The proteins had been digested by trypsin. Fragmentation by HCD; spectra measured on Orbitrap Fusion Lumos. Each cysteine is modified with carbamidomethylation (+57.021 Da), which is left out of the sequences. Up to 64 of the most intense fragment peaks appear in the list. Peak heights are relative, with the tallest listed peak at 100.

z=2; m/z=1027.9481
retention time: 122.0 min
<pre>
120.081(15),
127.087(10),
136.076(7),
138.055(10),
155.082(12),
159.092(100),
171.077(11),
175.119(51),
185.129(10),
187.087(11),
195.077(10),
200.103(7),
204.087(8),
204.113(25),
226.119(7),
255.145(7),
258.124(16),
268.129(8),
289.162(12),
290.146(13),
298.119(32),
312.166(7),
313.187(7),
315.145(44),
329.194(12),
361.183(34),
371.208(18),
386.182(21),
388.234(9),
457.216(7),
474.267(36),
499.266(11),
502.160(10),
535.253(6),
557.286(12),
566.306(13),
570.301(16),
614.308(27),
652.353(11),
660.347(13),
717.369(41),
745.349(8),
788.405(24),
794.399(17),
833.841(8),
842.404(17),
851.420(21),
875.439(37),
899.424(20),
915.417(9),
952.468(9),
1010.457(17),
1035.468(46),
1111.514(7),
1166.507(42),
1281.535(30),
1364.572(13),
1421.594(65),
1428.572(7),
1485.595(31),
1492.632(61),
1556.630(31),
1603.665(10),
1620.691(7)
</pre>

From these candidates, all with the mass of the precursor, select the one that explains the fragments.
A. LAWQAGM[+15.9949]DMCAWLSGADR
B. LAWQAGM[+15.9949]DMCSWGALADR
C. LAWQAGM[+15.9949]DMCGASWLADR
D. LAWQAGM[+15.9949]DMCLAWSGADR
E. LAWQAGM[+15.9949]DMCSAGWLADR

E
Matching the b and y ions to the spectrum gives 14 for A, 16 for B, 16 for C, 15 for D and 18 for E.

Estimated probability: 99%
Peak annotations: 159.092: imm W; 175.119: y1; 185.129: b2; 200.103: int QA; 258.124: int AW; 290.146: y2; 315.145: int WQ; 361.183: y3; 371.208: b3; 386.182: int AWQ; 474.267: y4; 499.266: b4; 570.301: b5; 660.347: y5; 717.369: y6; 788.405: y7; 833.841: y15-H2O^2; 875.439: y8; 1035.468: y9; 1166.507: y10; 1281.535: y11; 1364.572: y12-CH4SO; 1421.594: y13-CH4SO; 1428.572: y12; 1485.595: y13; 1492.632: y14-CH4SO; 1556.630: y14; 1620.691: y15-CH4SO